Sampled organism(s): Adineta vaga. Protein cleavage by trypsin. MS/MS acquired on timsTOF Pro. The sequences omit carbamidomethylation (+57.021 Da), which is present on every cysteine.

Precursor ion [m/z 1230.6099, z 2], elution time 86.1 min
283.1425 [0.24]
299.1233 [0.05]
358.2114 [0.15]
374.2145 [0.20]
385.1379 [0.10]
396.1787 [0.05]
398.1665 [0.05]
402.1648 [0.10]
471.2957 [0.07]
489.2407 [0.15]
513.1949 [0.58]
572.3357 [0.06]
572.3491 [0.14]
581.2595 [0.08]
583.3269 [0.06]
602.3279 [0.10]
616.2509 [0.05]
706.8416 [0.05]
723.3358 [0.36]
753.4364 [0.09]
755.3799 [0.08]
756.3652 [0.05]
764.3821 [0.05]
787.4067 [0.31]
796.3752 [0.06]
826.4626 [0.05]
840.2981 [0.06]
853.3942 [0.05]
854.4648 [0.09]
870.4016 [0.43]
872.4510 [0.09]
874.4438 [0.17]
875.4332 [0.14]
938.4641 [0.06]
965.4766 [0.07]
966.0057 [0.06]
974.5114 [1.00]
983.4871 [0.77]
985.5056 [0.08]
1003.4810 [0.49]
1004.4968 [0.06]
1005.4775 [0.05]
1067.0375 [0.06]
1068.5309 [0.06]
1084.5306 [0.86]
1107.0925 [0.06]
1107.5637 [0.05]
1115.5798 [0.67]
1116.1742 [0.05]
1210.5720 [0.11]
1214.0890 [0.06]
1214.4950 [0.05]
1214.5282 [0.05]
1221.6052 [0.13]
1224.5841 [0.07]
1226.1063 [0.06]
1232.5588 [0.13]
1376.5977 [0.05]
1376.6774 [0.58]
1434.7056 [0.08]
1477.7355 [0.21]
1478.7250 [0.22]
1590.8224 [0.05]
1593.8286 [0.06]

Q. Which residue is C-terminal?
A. The residue is arginine (R).

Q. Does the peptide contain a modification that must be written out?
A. No modifications to list.

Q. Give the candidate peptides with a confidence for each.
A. DDPGQPLFLTPYIESGQIDQAR
Estimated probability: 99%
Alternatives: nothing close

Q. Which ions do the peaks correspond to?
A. 283.1425 internal PGQ, 358.2114 internal PLF, 374.2145 y3, 385.1379 b4, 398.1665 internal DPGQ, 402.1648 internal ESGQ, 471.2957 internal PLFL, 489.2407 y4, 513.1949 b5, 572.3491 internal PLFLT, 602.3279 y5, 723.3358 b7, 787.4067 y7, 870.4016 b8, 874.4438 y8, 965.4766 b9-18, 966.0057 y17-17^2+, 974.5114 y17^2+, 983.4871 b9, 1003.4810 y9, 1067.0375 y19^2+, 1084.5306 b10, 1115.5798 y20^2+, 1221.6052 parent-18^2+, 1376.6774 y12, 1477.7355 y13, 1590.8224 y14